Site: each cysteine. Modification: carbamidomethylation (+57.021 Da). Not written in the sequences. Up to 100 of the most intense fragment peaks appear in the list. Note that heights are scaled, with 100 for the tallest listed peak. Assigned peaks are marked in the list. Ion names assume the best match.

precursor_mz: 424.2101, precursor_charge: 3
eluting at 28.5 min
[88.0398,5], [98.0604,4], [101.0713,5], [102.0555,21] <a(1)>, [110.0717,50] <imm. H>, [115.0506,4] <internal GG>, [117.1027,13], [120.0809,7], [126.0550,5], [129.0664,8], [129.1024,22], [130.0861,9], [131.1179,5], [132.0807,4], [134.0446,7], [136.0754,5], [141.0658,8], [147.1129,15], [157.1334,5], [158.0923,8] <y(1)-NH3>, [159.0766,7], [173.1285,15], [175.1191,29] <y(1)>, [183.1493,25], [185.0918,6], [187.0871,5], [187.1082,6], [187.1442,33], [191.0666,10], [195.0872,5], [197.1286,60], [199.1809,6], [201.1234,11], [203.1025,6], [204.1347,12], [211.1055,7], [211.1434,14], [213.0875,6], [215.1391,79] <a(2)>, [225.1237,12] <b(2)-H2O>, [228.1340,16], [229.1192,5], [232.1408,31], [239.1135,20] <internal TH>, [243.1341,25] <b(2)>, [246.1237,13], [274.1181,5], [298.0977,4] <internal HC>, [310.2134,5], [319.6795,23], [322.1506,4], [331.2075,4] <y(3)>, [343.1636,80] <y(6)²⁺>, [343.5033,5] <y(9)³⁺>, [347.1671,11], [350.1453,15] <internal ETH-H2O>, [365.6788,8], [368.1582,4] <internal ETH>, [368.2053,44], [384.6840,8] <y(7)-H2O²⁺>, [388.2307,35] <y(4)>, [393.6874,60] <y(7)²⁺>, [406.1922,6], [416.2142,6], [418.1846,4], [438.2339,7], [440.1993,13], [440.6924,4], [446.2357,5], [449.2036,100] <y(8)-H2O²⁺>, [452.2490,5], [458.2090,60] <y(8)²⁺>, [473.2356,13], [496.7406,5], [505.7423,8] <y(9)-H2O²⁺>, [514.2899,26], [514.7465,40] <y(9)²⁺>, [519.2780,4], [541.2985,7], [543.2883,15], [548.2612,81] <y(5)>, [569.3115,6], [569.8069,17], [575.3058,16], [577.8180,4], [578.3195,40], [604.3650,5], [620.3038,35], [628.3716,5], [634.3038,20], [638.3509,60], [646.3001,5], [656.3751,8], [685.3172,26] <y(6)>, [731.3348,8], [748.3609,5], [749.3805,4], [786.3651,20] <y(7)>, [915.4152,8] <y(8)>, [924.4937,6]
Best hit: ELIETHCGGVR
Confidence: very strong, 99%
Intensity explained: 48%
Cleavages seen: 8 of 10
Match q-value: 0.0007
Protein match: NADH-quinone oxidoreductase subunit F (nuoF, A0ABX6EIA7)
Neutral mass: 1269.608 Da

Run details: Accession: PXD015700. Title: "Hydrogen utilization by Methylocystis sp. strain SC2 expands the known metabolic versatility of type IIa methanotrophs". organism=Methylocystis hydrogenophila. Sample conditions: strain: SC2; material: cells. The protein sample was treated with trypsin for digestion. Recorded on Q Exactive.